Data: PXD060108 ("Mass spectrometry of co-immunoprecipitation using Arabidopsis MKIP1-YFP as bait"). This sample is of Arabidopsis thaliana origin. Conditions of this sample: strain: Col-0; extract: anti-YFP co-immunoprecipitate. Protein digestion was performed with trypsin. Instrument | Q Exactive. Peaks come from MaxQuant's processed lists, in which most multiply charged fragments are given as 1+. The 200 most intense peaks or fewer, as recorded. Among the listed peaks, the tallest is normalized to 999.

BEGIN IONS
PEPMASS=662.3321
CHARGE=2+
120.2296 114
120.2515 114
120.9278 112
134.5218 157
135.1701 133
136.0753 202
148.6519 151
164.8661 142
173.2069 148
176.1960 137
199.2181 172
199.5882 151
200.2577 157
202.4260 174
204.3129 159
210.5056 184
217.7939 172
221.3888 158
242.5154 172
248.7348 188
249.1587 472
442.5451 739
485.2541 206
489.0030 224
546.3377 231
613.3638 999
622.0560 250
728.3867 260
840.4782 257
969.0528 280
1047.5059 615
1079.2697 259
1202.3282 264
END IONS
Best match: LYDGFDPVLER (strong)
Formula: C61H90N14O19 | Matched intensity: 31% | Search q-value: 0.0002 | Neutral mass: 1322.650 Da
Assignments: 136.08 imm Y, 249.16 a2, 613.36 y5, 728.39 y6, 1047.51 y9